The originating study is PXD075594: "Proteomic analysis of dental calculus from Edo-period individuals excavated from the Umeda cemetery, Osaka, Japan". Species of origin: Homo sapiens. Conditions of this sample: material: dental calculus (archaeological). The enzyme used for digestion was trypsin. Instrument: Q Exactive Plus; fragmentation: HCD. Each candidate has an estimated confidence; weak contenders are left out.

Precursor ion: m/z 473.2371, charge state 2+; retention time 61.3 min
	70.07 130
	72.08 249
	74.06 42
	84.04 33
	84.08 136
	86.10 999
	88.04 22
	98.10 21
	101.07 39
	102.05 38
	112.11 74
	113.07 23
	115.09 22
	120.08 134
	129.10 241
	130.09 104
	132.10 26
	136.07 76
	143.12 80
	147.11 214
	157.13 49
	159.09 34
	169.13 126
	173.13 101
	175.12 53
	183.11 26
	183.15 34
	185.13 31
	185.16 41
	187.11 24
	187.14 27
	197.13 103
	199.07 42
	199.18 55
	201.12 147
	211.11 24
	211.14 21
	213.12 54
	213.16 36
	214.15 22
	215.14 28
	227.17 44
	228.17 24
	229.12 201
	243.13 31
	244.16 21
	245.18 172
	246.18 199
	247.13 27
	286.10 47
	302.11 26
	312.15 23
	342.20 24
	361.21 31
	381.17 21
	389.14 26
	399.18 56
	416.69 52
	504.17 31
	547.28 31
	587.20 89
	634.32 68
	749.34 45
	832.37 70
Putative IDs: unidentified
Measured neutral mass: 944.460 Da